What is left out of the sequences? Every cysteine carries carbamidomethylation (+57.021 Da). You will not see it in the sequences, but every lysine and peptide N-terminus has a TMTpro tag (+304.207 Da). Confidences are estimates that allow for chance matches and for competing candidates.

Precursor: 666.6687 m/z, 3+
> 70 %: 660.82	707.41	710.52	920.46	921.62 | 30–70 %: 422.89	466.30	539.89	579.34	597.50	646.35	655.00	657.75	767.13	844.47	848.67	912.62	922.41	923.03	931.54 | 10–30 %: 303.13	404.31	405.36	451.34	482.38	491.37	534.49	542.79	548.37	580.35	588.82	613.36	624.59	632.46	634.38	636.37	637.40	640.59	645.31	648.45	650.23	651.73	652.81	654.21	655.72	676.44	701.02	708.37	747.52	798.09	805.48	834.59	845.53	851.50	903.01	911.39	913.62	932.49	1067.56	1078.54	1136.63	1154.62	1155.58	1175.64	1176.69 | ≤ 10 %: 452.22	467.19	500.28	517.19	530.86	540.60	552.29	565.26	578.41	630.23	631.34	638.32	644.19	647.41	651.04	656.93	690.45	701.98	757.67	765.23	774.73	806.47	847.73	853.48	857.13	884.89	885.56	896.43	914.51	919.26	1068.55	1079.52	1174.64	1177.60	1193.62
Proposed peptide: VSGQEDFSHQLYQR, 99%
PTMs: only the fixed ones
Theoretical neutral mass: 1996.9927 Da
Precursor mass error: -4.2 ppm
Explained intensity: 56%
Protein's organism: Homo sapiens
Residues whose order the peaks leave open: none
Annotation: 303.13 = y2, 404.31 = b1, 422.89 = y6++, 466.30 = y3, 467.19 = y3 iso1, 491.37 = b2, 530.86 = y8-H2O++, 534.49 = b7++, 539.89 = y8++, 548.37 = b3, 579.34 = y4, 580.35 = y4 iso1, 597.50 = y9++, 646.35 = b9++, 648.45 = a4, 660.82 = prec-H2O+++, 676.44 = b4, 707.41 = y5, 708.37 = y5 iso1, 710.52 = b10++, 767.13 = b11++, 798.09 = y13++, 805.48 = b5, 806.47 = b5 iso1, 844.47 = y6, 845.53 = y6 iso1, 848.67 = b12++, 912.62 = b13++, 920.46 = b6, 931.54 = y7, 932.49 = y7 iso1, 1067.56 = b7, 1068.55 = b7 iso1, 1078.54 = y8, 1079.52 = y8 iso1, 1154.62 = b8, 1155.58 = b8 iso1, 1193.62 = y9

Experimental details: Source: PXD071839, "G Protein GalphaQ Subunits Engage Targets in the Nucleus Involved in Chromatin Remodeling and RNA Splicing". organism=Homo sapiens. Sample conditions: strain: HEK293A; material: cells; extract: streptavidin pulldown of biotinylated proteins; multiplexed conditions: Galphaq(Q209L)-TurboID, Galphaq(wild type)-TurboID, TurboID-CaaX control. Proteins were cut into peptides with trypsin. Instrument: Orbitrap Fusion; fragmentation: CID. Expect fragment mass errors of up to 0.5 m/z.